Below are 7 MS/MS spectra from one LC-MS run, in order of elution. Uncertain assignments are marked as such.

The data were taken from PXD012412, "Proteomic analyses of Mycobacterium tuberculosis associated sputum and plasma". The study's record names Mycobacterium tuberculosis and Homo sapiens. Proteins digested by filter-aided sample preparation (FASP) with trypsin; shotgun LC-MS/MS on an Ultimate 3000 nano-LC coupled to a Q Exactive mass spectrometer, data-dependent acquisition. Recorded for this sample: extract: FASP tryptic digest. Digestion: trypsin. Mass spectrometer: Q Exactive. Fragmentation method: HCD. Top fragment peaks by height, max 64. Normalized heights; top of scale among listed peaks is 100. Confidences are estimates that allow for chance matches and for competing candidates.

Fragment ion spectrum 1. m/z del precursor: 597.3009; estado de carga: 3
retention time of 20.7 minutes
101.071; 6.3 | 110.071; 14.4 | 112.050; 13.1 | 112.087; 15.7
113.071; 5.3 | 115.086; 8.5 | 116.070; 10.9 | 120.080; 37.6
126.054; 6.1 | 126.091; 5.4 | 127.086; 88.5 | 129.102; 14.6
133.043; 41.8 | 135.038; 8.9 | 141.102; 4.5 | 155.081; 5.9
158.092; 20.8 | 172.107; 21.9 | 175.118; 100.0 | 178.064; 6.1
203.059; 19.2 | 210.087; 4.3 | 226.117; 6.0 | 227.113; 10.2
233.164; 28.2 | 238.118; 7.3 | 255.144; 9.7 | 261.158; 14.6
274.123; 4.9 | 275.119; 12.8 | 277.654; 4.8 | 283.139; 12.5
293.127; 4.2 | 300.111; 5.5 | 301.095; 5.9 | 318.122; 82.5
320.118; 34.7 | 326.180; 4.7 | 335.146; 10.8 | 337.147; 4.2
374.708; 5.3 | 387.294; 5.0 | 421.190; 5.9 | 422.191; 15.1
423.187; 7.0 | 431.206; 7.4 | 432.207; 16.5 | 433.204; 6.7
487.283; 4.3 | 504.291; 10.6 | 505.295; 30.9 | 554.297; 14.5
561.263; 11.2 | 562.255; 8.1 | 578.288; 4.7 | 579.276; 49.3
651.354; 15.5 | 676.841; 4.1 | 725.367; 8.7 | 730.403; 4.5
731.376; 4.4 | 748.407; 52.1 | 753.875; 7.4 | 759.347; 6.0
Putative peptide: unassigned

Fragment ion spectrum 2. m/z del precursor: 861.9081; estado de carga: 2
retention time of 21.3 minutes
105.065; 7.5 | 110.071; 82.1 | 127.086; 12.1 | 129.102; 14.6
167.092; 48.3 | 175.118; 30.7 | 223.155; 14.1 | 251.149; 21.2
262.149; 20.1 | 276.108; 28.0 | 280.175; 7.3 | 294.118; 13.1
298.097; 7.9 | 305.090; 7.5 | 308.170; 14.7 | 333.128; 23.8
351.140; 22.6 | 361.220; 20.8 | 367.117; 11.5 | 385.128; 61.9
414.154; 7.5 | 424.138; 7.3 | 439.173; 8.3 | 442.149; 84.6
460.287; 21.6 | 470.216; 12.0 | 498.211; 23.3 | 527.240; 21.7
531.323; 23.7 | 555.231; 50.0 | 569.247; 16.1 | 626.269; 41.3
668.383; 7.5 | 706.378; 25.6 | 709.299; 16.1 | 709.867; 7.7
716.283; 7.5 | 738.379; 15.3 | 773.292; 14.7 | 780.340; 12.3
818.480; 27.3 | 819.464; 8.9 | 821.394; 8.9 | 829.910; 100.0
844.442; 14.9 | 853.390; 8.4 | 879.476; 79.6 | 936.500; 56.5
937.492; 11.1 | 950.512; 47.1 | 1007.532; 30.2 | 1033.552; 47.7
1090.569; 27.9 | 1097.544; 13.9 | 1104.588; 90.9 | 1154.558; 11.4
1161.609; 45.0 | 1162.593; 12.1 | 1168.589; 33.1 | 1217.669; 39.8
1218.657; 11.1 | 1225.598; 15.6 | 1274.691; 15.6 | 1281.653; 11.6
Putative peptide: (cam)-SC(cam)HLAM(ox)APNHAVVSR (75%); or SC(cam)H(cam)LAM(ox)APNHAVVSR (15%)
Ions assigned (top candidate): 175.118 [y_1], 262.149 [y_2], 361.220 [y_3], 460.287 [y_4], 531.323 [y_5], 668.383 [y_6], 879.476 [y_8], 950.512 [y_9], 1097.544 [y_10], 1168.589 [y_11], 1281.653 [y_12], 709.867 [y_13 2+], 305.090 [b_2], 442.149 [b_3], 555.231 [b_4], 626.269 [b_5], 773.292 [b_6], 1033.552 [y_10-CH4SO], 1104.588 [y_11-CH4SO], 1217.669 [y_12-CH4SO], 424.138 [b_3-H2O], 780.340 [b_7-CH4SO], 414.154 [a_3], 527.240 [a_4], 829.910 [parent-CH4SO 2+], 853.390 [parent-NH3 2+], 308.170 [int HAV], 110.071 [immonium H]

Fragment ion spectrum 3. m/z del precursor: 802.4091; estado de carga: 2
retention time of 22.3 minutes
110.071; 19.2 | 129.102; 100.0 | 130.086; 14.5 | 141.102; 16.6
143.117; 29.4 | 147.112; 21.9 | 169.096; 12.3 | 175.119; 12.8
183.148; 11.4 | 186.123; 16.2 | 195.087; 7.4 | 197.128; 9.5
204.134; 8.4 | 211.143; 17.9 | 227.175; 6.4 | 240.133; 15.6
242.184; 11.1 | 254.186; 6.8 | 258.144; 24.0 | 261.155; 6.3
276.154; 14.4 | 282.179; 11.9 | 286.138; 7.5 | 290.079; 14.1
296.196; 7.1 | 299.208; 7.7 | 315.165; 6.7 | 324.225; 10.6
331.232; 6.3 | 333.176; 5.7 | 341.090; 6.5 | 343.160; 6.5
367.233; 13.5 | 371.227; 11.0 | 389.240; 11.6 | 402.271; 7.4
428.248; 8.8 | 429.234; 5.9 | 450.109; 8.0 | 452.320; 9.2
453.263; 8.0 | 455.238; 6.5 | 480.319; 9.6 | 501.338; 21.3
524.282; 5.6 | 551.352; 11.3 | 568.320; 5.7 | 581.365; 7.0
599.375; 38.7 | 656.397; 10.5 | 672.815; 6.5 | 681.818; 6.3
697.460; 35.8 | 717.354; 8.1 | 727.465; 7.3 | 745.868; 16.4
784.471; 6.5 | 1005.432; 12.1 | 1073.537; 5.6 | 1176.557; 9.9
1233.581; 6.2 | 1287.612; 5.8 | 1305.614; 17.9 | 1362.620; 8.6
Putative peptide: (cam)-LKEC(cam)C(cam)EKPLLEK (45%); or LK(cam)EC(cam)C(cam)EKPLLEK (30%)
Ions assigned (top candidate): 147.112 [y_1], 276.154 [y_2], 389.240 [y_3], 599.375 [y_5], 727.465 [y_6], 1176.557 [y_9], 1305.614 [y_10], 717.354 [y_11 2+], 299.208 [b_2], 428.248 [b_3], 1005.432 [b_7], 129.102 [y_1-H2O], 130.086 [y_1-NH3], 258.144 [y_2-H2O], 371.227 [y_3-H2O], 581.365 [y_5-H2O], 1287.612 [y_10-H2O], 282.179 [b_2-NH3], 143.117 [a_1], 324.225 [int PLL], 450.109 [int EC(cam)C(cam)], 452.320 [int KPLL]

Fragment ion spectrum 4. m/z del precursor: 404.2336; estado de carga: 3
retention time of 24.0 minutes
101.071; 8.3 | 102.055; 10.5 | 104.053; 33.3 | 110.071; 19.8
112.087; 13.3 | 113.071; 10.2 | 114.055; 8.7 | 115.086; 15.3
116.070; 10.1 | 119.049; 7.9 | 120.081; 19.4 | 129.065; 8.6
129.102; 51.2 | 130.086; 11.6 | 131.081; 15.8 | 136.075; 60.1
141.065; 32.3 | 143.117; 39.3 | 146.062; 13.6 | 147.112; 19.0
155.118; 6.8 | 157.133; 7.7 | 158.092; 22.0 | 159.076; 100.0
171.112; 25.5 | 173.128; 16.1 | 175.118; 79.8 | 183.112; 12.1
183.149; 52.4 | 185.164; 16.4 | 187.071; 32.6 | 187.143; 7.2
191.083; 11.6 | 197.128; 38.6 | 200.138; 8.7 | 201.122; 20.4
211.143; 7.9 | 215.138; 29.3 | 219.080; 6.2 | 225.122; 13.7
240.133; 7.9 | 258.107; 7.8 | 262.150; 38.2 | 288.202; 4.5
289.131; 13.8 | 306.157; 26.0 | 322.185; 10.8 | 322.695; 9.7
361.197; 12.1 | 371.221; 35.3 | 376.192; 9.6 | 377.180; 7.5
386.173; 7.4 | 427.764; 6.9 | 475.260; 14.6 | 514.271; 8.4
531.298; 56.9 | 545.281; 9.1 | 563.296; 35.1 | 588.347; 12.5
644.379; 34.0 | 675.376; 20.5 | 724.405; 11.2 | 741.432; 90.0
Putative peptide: DAAVIPIKNNR (99%)
Molecular formula: C52H91N17O16
Matched intensity: 36%
Stretches of unproven order: D1-A2, K8-N10
Ions assigned: 175.118 [y_1], 531.298 [y_4], 644.379 [y_5], 322.695 [y_5 2+], 741.432 [y_6], 371.221 [y_6 2+], 427.764 [y_7 2+], 187.071 [b_2], 258.107 [b_3], 158.092 [y_1-NH3], 386.173 [y_3-NH3], 514.271 [y_4-NH3], 724.405 [y_6-NH3], 159.076 [a_2], 112.087 [immonium R-NH3]

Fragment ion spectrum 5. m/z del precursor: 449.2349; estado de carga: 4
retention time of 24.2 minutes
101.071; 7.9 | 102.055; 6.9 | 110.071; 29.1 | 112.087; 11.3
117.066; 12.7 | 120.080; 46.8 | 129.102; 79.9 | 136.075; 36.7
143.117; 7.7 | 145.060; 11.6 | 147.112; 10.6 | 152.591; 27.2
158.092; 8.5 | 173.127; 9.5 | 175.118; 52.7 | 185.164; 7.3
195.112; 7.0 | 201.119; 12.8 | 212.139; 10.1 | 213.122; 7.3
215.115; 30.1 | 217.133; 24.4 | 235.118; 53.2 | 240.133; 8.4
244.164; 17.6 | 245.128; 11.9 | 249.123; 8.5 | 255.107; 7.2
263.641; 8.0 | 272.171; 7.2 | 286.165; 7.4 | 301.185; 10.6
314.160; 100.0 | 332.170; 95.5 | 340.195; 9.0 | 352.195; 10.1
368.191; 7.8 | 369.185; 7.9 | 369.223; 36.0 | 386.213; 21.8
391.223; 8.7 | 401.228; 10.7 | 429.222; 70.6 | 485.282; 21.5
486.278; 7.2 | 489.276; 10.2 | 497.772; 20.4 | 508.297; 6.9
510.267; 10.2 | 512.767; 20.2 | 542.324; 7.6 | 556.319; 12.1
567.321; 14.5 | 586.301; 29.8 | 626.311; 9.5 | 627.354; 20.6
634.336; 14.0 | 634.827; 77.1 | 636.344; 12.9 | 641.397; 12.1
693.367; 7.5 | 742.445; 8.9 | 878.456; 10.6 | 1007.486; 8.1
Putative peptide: HPPPPPFQ(deam)NQQRPPR (55%); or HPPPPPFQN(deam)QQRPPR (40%)
Ions assigned (top candidate): 175.118 [y_1], 272.171 [y_2], 369.223 [y_3], 391.223 [y_6 2+], 512.767 [y_8 2+], 586.301 [y_9 2+], 634.827 [y_10 2+], 235.118 [b_2], 332.170 [b_3], 429.222 [b_4], 215.115 [b_4 2+], 263.641 [b_5 2+], 158.092 [y_1-NH3], 352.195 [y_3-NH3], 508.297 [y_4-NH3], 878.456 [y_7-NH3], 626.311 [y_10-NH3 2+], 314.160 [b_3-H2O], 401.228 [a_4], 195.112 [int PP], 217.133 [int PF-CO], 245.128 [int PF], 101.071 [immonium Q], 110.071 [immonium H], 112.087 [immonium R-NH3], 120.080 [immonium F]

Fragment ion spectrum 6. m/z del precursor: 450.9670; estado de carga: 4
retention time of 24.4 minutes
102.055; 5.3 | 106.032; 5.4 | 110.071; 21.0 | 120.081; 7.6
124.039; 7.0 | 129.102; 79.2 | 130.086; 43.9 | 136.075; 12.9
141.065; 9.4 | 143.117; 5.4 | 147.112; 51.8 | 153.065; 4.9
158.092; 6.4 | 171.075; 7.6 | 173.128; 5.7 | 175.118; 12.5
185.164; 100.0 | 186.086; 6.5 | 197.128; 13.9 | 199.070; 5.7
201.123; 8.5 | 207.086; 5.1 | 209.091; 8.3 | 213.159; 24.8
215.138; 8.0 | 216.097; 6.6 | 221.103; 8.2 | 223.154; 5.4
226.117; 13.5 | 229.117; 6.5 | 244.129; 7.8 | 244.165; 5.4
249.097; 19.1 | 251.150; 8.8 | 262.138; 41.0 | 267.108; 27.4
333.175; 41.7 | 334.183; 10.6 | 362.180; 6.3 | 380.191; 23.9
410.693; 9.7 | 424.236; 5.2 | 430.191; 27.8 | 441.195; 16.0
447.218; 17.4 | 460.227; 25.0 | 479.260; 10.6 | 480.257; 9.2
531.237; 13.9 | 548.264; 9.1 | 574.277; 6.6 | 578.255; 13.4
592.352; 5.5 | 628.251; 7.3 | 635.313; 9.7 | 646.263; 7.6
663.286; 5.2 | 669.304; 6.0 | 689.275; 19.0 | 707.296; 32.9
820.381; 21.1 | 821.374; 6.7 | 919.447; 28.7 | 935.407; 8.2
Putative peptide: no reliable match

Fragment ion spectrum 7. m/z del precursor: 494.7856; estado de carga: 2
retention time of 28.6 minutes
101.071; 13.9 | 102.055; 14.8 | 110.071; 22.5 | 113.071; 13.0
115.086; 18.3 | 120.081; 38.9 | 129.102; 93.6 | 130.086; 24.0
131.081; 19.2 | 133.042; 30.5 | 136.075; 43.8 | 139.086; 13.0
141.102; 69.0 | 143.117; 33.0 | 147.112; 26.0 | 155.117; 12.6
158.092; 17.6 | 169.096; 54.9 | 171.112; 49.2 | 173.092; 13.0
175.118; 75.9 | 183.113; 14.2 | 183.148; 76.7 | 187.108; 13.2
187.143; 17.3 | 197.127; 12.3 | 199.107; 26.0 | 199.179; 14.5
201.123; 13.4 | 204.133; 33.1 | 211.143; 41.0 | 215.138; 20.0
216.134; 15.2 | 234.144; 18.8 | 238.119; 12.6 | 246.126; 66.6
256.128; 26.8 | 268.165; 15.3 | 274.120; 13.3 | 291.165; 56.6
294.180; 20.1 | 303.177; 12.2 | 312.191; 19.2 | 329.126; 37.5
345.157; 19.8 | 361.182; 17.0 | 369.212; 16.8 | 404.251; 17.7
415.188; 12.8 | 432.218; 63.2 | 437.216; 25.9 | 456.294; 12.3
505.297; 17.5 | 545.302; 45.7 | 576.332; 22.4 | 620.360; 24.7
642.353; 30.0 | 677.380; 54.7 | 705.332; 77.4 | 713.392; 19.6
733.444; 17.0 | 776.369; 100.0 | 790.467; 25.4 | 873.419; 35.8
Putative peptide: no confident match